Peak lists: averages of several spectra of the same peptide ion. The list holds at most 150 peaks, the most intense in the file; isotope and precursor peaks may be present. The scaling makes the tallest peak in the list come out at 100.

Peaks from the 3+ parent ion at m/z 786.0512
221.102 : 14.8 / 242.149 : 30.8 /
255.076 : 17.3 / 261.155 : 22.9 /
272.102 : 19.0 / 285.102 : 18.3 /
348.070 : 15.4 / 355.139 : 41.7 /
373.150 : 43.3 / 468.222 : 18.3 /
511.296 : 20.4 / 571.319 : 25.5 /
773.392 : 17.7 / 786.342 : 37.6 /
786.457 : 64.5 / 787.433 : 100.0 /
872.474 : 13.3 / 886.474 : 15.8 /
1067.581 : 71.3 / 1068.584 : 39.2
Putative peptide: M(ox)HEHATKFETEIIFDHINK
Probability correct: 90%
Calculated mass: 2355.1318 Da
Explained peaks:
261.155 y2
511.296 y4
285.102 b2
773.392 y6
886.474 y7
221.102 b2-CH4SO

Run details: In terms of species, the sample is from Escherichia coli. How were the ions fragmented? By HCD.